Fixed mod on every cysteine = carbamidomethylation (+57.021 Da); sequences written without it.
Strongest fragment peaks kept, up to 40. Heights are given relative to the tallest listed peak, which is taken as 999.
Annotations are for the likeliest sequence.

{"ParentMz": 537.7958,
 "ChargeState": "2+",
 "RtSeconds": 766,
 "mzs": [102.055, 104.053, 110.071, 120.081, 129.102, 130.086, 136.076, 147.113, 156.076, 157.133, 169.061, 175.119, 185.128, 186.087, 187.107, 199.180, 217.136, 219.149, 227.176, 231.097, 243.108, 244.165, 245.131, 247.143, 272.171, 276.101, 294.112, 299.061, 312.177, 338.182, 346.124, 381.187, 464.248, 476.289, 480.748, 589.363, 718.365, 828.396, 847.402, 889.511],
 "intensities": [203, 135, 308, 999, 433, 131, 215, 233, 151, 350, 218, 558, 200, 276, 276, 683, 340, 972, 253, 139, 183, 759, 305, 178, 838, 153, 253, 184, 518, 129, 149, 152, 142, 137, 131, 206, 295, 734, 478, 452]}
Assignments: 169.061: b2-NH3, 175.119: y1, 186.087: b2, 243.108: b3, 476.289: y4, 589.363: y5, 889.511: y9
First choice: GQGGSVIVTTR
Probability: 90%
Modifications: none | Formula: C44H79N15O16 | Calculated mass: 1073.5829 Da | Share of listed intensity explained: 15% | Bond coverage: 5 of 10 | Neutral mass: 1073.577 Da | Order taken from the database: G1-Q2, G4-V6, V8-T10

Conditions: Source organism: Arabidopsis thaliana. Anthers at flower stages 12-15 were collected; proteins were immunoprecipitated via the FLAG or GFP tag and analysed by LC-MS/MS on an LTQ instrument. Experimental condition: material: anthers; time: flower stage 12-15; genotype: QQS overexpression (35S:QQS-Flag); extract: anti-FLAG immunoprecipitation. Digestion: trypsin. MS/MS on LTQ, fragmentation by HCD.